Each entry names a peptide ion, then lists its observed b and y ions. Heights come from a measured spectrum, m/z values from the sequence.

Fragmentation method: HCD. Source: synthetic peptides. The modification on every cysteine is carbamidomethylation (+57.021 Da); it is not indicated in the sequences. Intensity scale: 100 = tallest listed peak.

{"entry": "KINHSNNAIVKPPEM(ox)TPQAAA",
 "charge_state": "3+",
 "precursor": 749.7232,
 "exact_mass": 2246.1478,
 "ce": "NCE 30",
 "Mz": [161.092,232.129,242.186,404.707,440.225,457.241,493.288,496.767,546.301,580.320,610.349,658.875,771.923,808.406,845.441,879.443,895.965,944.491,992.527,1008.520,1028.472,1044.039,1091.596,1219.691],
 "height": [35,7,1,12,83,18,7,54,26,4,10,7,6,6,25,24,100,6,25,33,19,18,38,10],
 "ion": ["y2","y3","b2","b7^2","b8^2","y5","b4","b9^2","b10^2","b5","b11^2","b12^2","b14^2","b7","b15^2","b8","b16^2","b17^2","b9","b18^2","y10","b19^2","b10","b11"]}

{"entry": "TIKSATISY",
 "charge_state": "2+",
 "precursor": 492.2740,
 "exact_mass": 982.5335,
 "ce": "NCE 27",
 "Mz": [182.081,215.139,269.113,343.234,382.197,401.737,430.266,501.303,602.351,715.435,769.409,802.467],
 "height": [83,10,100,1,2,7,3,35,22,26,29,11],
 "ion": ["y1","b2","y2","b3","y3","b8^2","b4","b5","b6","b7","y7","b8"]}

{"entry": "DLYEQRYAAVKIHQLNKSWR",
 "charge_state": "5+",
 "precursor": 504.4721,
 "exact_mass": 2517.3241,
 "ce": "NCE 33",
 "Mz": [175.119,229.118,402.230,437.254,448.230,534.789,572.634,591.331,655.378,666.710,690.368,704.912,709.724,740.431,803.452,858.447,931.511],
 "height": [100,43,12,12,43,39,61,52,68,48,62,25,59,27,16,29,20],
 "ion": ["y1","b2","y6^2","y10^3","y3","y8^2","b14^3","y9^2","y10^2","y16^3","y5","y11^2","y17^3","y12^2","y6","b14^2","y7"]}

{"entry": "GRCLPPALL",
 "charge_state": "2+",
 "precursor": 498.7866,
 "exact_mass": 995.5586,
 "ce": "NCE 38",
 "Mz": [132.102,214.130,245.186,292.652,341.179,374.160,376.697,413.276,487.245,510.329,584.297,681.350,752.387,865.471],
 "height": [22,6,22,35,16,15,15,4,22,9,6,5,100,11],
 "ion": ["y1","b2","y2","b5^2","b6^2","b3","b7^2","y4","b4","y5","b5","b6","b7","b8"]}

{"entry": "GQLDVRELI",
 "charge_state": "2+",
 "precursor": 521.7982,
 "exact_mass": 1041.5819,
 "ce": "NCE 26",
 "Mz": [132.102,186.087,245.186,299.171,399.709,414.198,429.258,456.251,493.287,530.330,629.398,669.368,744.425,798.410,857.509,911.495],
 "height": [14,77,4,11,4,3,5,5,2,12,30,3,68,14,100,18],
 "ion": ["y1","b2","y2","b3","b7^2","b4","y7^2","b8^2","y8^2","y4","y5","b6","y6","b7","y7","b8"]}

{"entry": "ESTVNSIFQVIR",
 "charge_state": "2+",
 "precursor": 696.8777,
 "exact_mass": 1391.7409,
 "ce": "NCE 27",
 "Mz": [175.119,217.082,288.203,318.130,387.271,417.198,488.782,515.330,531.241,538.317,588.840,618.273,662.398,731.357,775.482,862.515,976.557,1075.626,1176.674],
 "height": [15,4,16,14,12,6,2,18,3,2,2,2,74,1,27,46,100,17,6],
 "ion": ["y1","b2","y2","b3","y3","b4","y8^2","y4","b5","y9^2","y10^2","b6","y5","b7","y6","y7","y8","y9","y10"]}

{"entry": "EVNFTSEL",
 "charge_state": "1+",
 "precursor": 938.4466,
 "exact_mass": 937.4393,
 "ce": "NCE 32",
 "Mz": [229.118,261.145,343.161,490.230,591.277,596.293],
 "height": [22,12,100,30,7,8],
 "ion": ["b2","y2","b3","b4","b5","y5"]}

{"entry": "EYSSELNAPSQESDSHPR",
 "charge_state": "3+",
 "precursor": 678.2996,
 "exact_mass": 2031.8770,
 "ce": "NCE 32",
 "Mz": [175.119,272.172,293.113,409.231,478.215,496.263,521.731,570.257,605.776,611.290,662.797,698.322,719.339,783.861,827.364,870.893,955.423,1042.455,1139.508,1210.545,1324.588],
 "height": [4,38,9,6,6,23,11,100,42,9,15,28,14,3,34,7,16,27,87,13,7],
 "ion": ["y1","y2","b2","y3","y8^2","y4","y9^2","y10^2","y11^2","y5","y12^2","y6","y13^2","y14^2","y7","y16^2","y8","y9","y10","y11","y12"]}

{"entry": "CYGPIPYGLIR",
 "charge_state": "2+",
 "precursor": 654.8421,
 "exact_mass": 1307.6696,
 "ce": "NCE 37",
 "Mz": [175.119,288.203,324.101,359.716,381.123,401.287,458.309,621.372,718.425,831.509,928.561,985.583,1148.646],
 "height": [18,4,11,6,23,1,9,7,100,6,33,72,5],
 "ion": ["y1","y2","b2","y6^2","b3","y3","y4","y5","y6","y7","y8","y9","y10"]}

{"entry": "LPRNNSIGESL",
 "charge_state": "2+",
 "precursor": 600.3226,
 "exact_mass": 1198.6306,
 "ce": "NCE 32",
 "Mz": [132.102,219.134,341.685,426.738,491.259,534.775,543.781,682.363,795.447,852.469,981.511,1068.543,1086.554],
 "height": [31,100,16,9,15,14,7,42,59,32,77,14,14],
 "ion": ["y1","y2","b6^2","b8^2","b9^2","b10^2","y10^2","b6","b7","b8","b9","b10","y10"]}